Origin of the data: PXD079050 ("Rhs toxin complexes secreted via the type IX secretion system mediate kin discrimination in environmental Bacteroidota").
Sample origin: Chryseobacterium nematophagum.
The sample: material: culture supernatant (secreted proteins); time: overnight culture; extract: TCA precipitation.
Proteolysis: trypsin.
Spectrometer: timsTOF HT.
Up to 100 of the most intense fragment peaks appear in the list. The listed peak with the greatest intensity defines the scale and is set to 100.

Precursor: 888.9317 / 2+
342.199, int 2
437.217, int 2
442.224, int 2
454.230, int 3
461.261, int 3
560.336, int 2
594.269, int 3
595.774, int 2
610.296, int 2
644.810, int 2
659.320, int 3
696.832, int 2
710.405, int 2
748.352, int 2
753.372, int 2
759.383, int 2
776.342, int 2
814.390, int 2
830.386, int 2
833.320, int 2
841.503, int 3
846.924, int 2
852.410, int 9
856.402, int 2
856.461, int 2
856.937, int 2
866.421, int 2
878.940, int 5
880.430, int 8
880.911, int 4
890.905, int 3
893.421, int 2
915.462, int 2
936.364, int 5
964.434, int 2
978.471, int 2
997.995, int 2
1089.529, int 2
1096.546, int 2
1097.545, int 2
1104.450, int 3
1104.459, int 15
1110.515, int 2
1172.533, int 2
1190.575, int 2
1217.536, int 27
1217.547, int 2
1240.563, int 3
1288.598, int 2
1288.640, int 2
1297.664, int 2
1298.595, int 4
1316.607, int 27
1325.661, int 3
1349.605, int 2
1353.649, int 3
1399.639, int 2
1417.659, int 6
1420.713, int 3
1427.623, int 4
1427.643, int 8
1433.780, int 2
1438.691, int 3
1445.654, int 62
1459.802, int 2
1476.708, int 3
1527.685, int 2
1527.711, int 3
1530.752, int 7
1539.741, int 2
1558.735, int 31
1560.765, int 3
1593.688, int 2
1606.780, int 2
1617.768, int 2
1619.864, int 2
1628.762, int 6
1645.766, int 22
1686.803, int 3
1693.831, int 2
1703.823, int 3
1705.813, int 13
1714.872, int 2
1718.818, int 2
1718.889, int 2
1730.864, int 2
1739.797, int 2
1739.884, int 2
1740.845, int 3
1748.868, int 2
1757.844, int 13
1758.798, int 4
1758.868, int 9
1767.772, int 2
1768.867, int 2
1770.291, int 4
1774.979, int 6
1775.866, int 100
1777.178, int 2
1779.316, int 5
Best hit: EAVHSDHC[+57.0215]PALVELSL, toss-up; else EAVHSDHC[+57.0215]PALVELSI, toss-up
Fragment annotation for the first candidate: 1445.654 b_13; 1558.735 b_14; 1217.536 b_11; 1316.607 b_12; 1645.766 b_15; 1427.643 b_13-18; 1417.659 a_13; 936.364 b_8; 1298.595 b_12-18; 841.503 y_8; 461.261 y_4; 1104.450 b_10; 437.217 b_4; 1617.768 a_15